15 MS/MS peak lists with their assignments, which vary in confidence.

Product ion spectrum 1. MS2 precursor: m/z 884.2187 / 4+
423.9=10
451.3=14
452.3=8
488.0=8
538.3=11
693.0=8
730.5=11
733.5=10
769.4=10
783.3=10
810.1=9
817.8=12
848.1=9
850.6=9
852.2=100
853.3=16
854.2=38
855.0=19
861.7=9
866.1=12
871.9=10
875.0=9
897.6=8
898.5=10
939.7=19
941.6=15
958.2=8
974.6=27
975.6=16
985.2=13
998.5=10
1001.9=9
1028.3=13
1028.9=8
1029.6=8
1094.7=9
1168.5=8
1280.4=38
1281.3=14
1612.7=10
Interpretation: (+304.21)-VLAALAASSGSSSASSSSAPVAASSGQATTQSK(+304.21) with an M+1 precursor, probability 45%; else (+304.21)-VLAALAASSGSSSASSSSAPVAASSGQ(+0.98)ATTQSK(+304.21), probability 35%
Observed mass: 3532.846 Da (M+1 peak)
Ion assignments for the leading candidate:
y1	451.3
y2	538.3
y6	939.7
y15++	854.2
y17++	941.6
y18++	985.2
y19++	1028.9
b8	1001.9

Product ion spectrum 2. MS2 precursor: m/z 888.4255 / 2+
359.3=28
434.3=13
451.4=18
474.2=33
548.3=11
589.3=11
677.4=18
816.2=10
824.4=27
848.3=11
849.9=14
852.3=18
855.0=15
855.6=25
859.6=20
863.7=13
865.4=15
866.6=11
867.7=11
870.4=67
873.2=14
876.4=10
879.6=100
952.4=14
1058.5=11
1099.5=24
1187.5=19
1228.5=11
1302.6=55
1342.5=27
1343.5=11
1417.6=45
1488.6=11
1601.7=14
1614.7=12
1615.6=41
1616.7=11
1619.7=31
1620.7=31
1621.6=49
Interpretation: (+304.21)-ENEFSFEDN(+0.98)AIR, probability 99%
PTMs: a TMTpro tag on the N-terminus and deamidation on N9; Share of listed intensity explained: 55%; Observed mass: 1774.836 Da; Residues the ladder does not order: none
Ion assignments:
y3	359.3
y4	474.2
y5	589.3
y7	865.4
y8	952.4
y9	1099.5
y10	1228.5
y11	1342.5
b1	434.3
b2	548.3
b3	677.4
b4	824.4
b6	1058.5
b7	1187.5
b8	1302.6
b9	1417.6
b10	1488.6
b11	1601.7
y7-NH3	848.3
precursor-H2O++	879.6
y11 isotope	1343.5

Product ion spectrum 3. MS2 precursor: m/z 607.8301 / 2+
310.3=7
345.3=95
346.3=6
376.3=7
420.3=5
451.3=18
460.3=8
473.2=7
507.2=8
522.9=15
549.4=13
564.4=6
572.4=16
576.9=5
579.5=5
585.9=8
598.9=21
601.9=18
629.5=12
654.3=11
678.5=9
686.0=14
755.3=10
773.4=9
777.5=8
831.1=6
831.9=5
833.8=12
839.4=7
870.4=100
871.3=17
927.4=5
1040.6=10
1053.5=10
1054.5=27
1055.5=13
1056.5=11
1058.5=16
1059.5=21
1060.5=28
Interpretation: (+304.21)-AMFTN(+0.98)GLR, probability 99%
PTMs: a TMTpro tag on the N-terminus and deamidation on N5; Share of listed intensity explained: 48%; Taxon: Homo sapiens; Observed mass: 1213.646 Da; Residues the ladder does not order: none
Ion assignments:
y3	345.3
y4	460.3
y7	839.4
y7++	420.3
b1	376.3
b2	507.2
b3	654.3
b4	755.3
b5	870.4
b6	927.4
b7	1040.6
precursor-H2O++	598.9
b5 isotope	871.3

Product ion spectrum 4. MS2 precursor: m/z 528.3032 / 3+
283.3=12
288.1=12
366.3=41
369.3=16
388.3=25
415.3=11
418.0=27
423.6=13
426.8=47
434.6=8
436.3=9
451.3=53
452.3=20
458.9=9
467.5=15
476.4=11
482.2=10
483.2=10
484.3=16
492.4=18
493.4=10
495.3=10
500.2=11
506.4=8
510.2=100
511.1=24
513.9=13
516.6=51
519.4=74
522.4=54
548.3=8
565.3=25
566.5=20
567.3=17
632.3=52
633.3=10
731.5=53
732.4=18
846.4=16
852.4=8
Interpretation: (+304.21)-DVLVN(+0.98)GDNK(+304.21), probability 99%
PTMs: a TMTpro tag on the N-terminus, deamidation on N5 and a TMTpro tag on K9; Share of listed intensity explained: 64%; Taxon: Homo sapiens; Observed mass: 1581.888 Da; Residues the ladder does not order: D1-V2, G6-D7
Ion assignments:
y1	451.3
y2	565.3
y2++	283.3
y4++	369.3
y5	852.4
y5++	426.8
y6++	476.4
b2	519.4
b3	632.3
b4	731.5
b4++	366.3
b5	846.4
b7++	510.2
b8++	567.3
y2-NH3	548.3
precursor-H2O+++	522.4
b3 isotope	633.3
b4 isotope	732.4

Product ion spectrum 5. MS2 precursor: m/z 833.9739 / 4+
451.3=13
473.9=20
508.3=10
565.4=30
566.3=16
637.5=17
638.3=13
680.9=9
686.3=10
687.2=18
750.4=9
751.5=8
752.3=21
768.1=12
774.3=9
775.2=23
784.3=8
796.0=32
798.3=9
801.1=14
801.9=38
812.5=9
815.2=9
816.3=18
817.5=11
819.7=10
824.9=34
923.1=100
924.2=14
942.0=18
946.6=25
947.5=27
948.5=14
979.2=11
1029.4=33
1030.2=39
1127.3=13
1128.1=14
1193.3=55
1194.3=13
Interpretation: (+304.21)-K(+304.21)EGSYSSLSPPTLTPVMPVNAGGK(+304.21) with an M+3 precursor, probability 90%
PTMs: a TMTpro tag on the N-terminus, a TMTpro tag on K1 and a TMTpro tag on K24; Share of listed intensity explained: 21%; Taxon: Homo sapiens; Observed mass: 3331.866 Da (M+3 peak); Residues the ladder does not order: K1-T14, P15-V16, P18-V19, N20-A21
Ion assignments:
y1	451.3
y2	508.3
y3	565.4
y5	750.4
y7	946.6
y7++	473.9
y10++	637.5
b14++	1029.4
b16++	1127.3

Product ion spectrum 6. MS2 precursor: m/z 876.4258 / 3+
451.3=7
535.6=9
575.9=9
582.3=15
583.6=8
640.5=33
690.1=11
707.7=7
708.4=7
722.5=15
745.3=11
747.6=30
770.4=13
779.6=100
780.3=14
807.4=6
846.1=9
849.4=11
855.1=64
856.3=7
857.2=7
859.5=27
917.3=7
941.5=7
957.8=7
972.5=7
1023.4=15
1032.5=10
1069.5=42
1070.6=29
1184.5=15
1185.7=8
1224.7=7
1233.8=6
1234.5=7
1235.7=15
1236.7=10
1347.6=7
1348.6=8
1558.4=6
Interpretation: (+304.21)-AMM(+15.99)SQSGHEYDPINYMK(+304.21) with an M+1 precursor, probability 55%; else (+304.21)-AM(+15.99)MSQSGHEYDPINYMK(+304.21) with an M+1 precursor, probability 45%
Taxon: Homo sapiens; Observed mass: 2626.256 Da (M+1 peak)
Ion assignments for the leading candidate:
y1	451.3
y2	582.3
y3	745.3
y4	859.5
y5	972.5
y6	1069.5
y6++	535.6
y7	1184.5
y8	1347.6
y10++	807.4
b8++	575.9
b9++	640.5
b11++	779.6
b14++	941.5
b15++	1023.4
b11-H2O++	770.4
y6 isotope	1070.6
y7 isotope	1185.7

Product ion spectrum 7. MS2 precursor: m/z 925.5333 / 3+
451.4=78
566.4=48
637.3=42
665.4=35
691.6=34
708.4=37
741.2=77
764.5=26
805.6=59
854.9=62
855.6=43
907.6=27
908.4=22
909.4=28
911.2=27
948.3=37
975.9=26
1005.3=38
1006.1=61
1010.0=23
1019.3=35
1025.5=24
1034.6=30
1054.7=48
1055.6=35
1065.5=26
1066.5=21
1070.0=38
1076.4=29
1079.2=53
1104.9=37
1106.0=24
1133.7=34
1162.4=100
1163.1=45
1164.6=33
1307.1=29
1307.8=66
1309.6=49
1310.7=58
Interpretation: (+304.21)-TTDDIVK(+304.21)VEVWDVVDK(+304.21) with an M+1 precursor, probability 99%
PTMs: a TMTpro tag on the N-terminus, a TMTpro tag on K7 and a TMTpro tag on K16; Share of listed intensity explained: 46%; Taxon: Homo sapiens; Observed mass: 2773.578 Da (M+1 peak); Residues the ladder does not order: T1-D3, I5-K7
Ion assignments:
y1	451.4
y2	566.4
y3	665.4
y4	764.5
y6	1065.5
y7	1164.6
y12++	1019.3
y13++	1076.4
b7++	691.6
b8++	741.2
b9++	805.6
b10++	854.9
b11++	948.3
b14++	1104.9
b15++	1162.4
y12-H2O++	1010.0
y6 isotope	1066.5

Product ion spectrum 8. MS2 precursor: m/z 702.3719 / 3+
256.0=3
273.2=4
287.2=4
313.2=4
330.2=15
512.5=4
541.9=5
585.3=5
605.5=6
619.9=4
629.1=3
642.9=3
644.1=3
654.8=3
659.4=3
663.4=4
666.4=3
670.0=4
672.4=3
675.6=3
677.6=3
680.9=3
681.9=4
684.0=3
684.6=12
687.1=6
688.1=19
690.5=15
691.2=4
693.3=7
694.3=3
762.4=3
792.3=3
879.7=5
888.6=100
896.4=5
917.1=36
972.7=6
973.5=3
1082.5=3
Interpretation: (+304.21)-SSSSGSVGESSSK(+304.21)GPR(+0.98), probability 40%
Observed mass: 2104.094 Da
Ion assignments:
y2	273.2
y3	330.2
y4	762.4
y7++	512.5
y9++	605.5
y10++	654.8
b7	896.4
b9	1082.5
b9++	541.9
b10++	585.3
b12++	672.4
b13++	888.6
b14++	917.1
y3-NH3	313.2

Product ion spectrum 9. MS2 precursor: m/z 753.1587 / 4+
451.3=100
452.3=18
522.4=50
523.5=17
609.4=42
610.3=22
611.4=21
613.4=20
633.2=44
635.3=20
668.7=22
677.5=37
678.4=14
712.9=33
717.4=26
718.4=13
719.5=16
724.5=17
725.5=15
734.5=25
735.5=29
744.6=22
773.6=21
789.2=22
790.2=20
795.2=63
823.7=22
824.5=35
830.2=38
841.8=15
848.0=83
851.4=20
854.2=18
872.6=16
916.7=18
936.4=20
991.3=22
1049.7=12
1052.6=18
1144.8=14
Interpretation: (+304.21)-VEAIQSGSNYAYLEQLESLSAK(+304.21) with an M+1 precursor, probability 60%
Observed mass: 3008.606 Da (M+1 peak)
Ion assignments:
y1	451.3
y2	522.4
y3	609.4
b4	717.4
b10++	677.5
b11++	712.9
b13++	851.4
y1 isotope	452.3
y2 isotope	523.5
y3 isotope	610.3
b4 isotope	718.4

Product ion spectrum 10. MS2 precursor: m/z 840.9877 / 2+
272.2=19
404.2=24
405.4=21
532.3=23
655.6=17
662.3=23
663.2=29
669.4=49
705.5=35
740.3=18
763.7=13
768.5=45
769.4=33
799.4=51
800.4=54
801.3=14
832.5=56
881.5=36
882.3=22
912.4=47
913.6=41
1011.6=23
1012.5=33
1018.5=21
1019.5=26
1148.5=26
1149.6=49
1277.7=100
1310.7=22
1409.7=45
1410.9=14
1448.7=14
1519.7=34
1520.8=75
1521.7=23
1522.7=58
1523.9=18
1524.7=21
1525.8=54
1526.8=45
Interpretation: (+304.21)-VQHVIHYQ(+0.98)VPR, probability 90%
PTMs: a TMTpro tag on the N-terminus and deamidation on Q8; Share of listed intensity explained: 48%; Taxon: Homo sapiens; Observed mass: 1679.961 Da; Residues the ladder does not order: Y7-Q8, P10-R11
Ion assignments:
y2	272.2
y5	663.2
y6	800.4
y8	1012.5
y9	1149.6
y10	1277.7
b1	404.2
b2	532.3
b3	669.4
b4	768.5
b5	881.5
b6	1018.5
b8	1310.7
b9	1409.7
b9++	705.5
a4	740.3
y6 isotope	801.3
b5 isotope	882.3
b9 isotope	1410.9

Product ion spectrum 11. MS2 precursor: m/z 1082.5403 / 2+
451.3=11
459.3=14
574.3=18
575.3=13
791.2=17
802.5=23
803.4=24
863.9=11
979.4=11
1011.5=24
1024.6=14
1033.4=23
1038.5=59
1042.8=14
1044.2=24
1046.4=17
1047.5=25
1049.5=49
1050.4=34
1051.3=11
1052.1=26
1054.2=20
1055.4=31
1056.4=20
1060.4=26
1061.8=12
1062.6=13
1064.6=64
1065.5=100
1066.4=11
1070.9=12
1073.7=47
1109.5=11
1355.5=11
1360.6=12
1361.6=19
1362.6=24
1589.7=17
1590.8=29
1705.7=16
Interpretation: (+304.21)-STSTQGLEHDLDDVNAR with an M+2 precursor, probability 85%
PTMs: a TMTpro tag on the N-terminus; Share of listed intensity explained: 10%; Taxon: Homo sapiens; Observed mass: 2163.066 Da (M+2 peak); Residues the ladder does not order: S1-L7, H9-D10, L11-D12, V14-R17
Ion assignments:
y4	459.3
y5	574.3
y7	802.5
y9	1054.2
b7	979.4
b10	1360.6

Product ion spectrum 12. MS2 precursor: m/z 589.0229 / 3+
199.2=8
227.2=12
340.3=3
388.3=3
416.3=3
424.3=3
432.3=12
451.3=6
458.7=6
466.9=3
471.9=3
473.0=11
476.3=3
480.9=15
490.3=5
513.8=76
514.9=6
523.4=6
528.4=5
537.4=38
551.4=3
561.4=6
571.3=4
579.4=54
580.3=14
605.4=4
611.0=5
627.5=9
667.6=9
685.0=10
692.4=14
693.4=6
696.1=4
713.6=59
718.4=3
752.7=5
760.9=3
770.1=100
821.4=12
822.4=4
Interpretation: LIIGDK(+304.21)EIFGISR, probability 99%
PTMs: a TMTpro tag on K6; Share of listed intensity explained: 84%; Taxon: Escherichia coli; Observed mass: 1764.047 Da; Residues the ladder does not order: S12-R13
Ion assignments:
y4	432.3
y5	579.4
y6	692.4
y7	821.4
y8++	627.5
y9++	685.0
y10++	713.6
y11++	770.1
y11+++	513.8
b2	227.2
b3	340.3
b6++	473.0
b7++	537.4
b9++	667.6
b10++	696.1
b11++	752.7
y5-H2O	561.4
a2	199.2
y5 isotope	580.3
y6 isotope	693.4
y7 isotope	822.4

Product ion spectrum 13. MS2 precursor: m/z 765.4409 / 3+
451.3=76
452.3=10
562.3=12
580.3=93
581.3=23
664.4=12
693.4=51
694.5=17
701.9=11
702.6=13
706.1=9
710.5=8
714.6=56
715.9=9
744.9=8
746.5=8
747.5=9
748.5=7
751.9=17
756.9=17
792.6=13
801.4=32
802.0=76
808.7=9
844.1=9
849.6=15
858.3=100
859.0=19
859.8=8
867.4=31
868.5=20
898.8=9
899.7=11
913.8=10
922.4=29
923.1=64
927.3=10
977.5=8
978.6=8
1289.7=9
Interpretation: VEGRPGASLPPLDLQALEK(+304.21), probability 90%
PTMs: a TMTpro tag on K19; Share of listed intensity explained: 66%; Taxon: Homo sapiens; Observed mass: 2293.301 Da; Residues the ladder does not order: V1-R4, P5-L9, P10-D13, Q15-A16
Ion assignments:
y1	451.3
y2	580.3
y3	693.4
y10++	714.6
y15++	927.3
b9	867.4
b13	1289.7
b14++	701.9
b16++	801.4
b17++	858.3
b18++	922.4
y2-H2O	562.3
y4-H2O	746.5
y4-NH3	747.5
b15-H2O++	756.9
b16-H2O++	792.6
y1 isotope	452.3
y2 isotope	581.3
y3 isotope	694.5
b9 isotope	868.5

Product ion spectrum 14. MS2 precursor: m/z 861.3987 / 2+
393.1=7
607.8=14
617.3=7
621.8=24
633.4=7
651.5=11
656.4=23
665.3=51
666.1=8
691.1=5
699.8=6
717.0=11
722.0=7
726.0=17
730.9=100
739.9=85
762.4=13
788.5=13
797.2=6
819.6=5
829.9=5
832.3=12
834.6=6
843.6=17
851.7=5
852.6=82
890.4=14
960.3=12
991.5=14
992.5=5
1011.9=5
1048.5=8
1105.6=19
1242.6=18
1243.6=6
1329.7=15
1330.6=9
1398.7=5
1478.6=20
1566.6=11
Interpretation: (+304.21)-SLQEGATGGHSC(+45.99)PQ, probability 99%
PTMs: a TMTpro tag on the N-terminus and methylthio (MMTS) blocking on C12; Share of listed intensity explained: 77%; Taxon: Homo sapiens; Observed mass: 1720.783 Da; Termini: one end was not made by the enzyme; Residues the ladder does not order: L2-Q3
Ion assignments:
y3	393.1
y5	617.3
y8	832.3
y10	960.3
y13++	666.1
b3	633.4
b4	762.4
b5	819.6
b6	890.4
b7	991.5
b8	1048.5
b9	1105.6
b10	1242.6
b10++	621.8
b11	1329.7
b11++	665.3
b12	1478.6
b12++	739.9
b13++	788.5
b12-H2O++	730.9
precursor-H2O++	852.6
b7 isotope	992.5
b10 isotope	1243.6

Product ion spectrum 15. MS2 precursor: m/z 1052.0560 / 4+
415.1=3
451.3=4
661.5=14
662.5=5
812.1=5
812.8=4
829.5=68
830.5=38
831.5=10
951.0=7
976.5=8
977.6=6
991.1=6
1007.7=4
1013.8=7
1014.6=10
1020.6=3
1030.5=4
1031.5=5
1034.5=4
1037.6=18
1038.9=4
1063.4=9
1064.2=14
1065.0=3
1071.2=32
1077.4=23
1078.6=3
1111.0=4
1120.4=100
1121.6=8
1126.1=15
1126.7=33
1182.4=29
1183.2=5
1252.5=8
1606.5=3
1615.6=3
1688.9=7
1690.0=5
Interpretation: (+304.21)-FQDHQDHALLLSTTDVPASESATVTSATFPAPIK(+304.21) with an M+1 precursor, probability 35%; else (+304.21)-FQDHQ(+0.98)DHALLLSTTDVPASESATVTSATFPAPIK(+304.21), probability 20%; else (+304.21)-FQ(+0.98)DHQDHALLLSTTDVPASESATVTSATFPAPIK(+304.21), probability 20%
Observed mass: 4204.195 Da (M+1 peak)
Ion assignments for the leading candidate:
y1	451.3
y3	661.5
y5	829.5
y5++	415.1
y6	976.5
y7	1077.4
b11++	812.1
b16++	1063.4
b29+++	1126.1
b19-H2O++ or b31+++	1182.4
y3 isotope	662.5
y5 isotope	830.5
y6 isotope	977.6

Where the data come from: Species of origin: Homo sapiens. Experimental condition: strain: neuroblastoma cell line expressing inducible ALK-BirA*; material: cells; extract: streptavidin pull-down of biotinylated proteins. Digestion enzyme: trypsin. The instrument in this experiment was Orbitrap Fusion Lumos; ions were fragmented by CID. MS2 resolution: low (0.5 m/z tolerance).